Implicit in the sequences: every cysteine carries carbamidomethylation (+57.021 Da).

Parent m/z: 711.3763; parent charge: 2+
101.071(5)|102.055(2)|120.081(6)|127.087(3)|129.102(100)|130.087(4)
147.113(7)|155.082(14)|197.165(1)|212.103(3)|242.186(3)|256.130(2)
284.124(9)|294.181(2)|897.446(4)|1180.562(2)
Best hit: IKPGEPNSGFTFK
ID confidence: 0.90
Calculated monoisotopic mass: 1420.7351 Da; Bond coverage: 4 of 12; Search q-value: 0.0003; From protein: Elongation factor G (fusA, A0A191W5W9); Taxon: Vibrio anguillarum; Residues whose order the peaks leave open: I1-K2, P3-E5, P6-T11
Matched peaks: 102.055 [Imm-E] | 120.081 [Imm-F] | 129.102 [y1-H2O] | 130.087 [y1-NH3] | 147.113 [y1] | 242.186 [b2] | 294.181 [y2] | 897.446 [y8] | 1180.562 [y11]

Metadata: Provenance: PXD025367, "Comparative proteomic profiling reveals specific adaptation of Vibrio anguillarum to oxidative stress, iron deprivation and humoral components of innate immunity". Source species: Vibrio anguillarum. The protein sample was treated with trypsin for digestion. Run on Q Exactive, fragmented with HCD.